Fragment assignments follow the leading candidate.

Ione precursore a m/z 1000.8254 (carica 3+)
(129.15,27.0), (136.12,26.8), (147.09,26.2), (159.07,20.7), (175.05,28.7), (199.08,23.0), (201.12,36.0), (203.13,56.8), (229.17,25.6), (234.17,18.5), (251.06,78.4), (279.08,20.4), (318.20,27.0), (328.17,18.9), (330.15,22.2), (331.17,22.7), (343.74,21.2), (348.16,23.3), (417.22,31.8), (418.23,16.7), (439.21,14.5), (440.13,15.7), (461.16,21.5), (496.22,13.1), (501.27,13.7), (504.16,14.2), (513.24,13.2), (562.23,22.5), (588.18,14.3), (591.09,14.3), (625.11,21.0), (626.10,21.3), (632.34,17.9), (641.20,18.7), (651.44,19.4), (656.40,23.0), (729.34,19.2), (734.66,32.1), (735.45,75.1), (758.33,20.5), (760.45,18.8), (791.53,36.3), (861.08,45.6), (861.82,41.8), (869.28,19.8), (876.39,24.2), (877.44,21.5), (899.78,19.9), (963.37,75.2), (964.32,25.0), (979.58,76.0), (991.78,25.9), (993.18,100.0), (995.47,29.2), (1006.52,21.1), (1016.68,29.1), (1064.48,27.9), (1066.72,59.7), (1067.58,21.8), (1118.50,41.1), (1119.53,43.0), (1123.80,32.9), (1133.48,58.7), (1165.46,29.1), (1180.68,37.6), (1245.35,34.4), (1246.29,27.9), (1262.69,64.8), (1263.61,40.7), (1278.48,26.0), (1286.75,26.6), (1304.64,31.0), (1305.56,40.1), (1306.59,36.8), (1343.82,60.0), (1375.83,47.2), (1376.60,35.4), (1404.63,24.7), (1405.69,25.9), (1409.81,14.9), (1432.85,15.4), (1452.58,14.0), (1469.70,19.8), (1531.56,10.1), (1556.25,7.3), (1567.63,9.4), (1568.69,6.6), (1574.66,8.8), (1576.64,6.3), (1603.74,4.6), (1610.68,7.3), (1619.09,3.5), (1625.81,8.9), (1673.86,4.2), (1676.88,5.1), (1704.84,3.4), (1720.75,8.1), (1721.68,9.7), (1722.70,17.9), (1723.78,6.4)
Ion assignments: y1 = 175.05, b2 = 251.06, y6++ = 343.74, b3-NH3 = 348.16, y4 = 417.22, b5 = 641.20, b11++ = 651.44, y13++ = 735.45, b7 = 869.28, y25+++ = 963.37, y18++ = 993.18, y19++ = 1066.72, y21++ = 1180.68, y22++ = 1245.35, y24++ = 1375.83, a12 or b25-H2O++ = 1404.63, y13 = 1469.70, b13 = 1531.56, b14-H2O = 1610.68
Candidates: {"LHNM[Oxidation]EDLFGEVMVPTEEVVEIRGGQR": 0.99}
Matched intensity: 27%
Backbone bonds with an ion: 11 of 25
Measured neutral mass: 2999.454 Da
Order not shown by the fragments: N3-M4, D6-L7, G9-V11, M12-V13, P14-E20, I21-R22, G23-Q25

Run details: Protease used: trypsin. Fragment spectra were generated by HCD and measured on Orbitrap Fusion. Fragment tolerance: 0.5 m/z.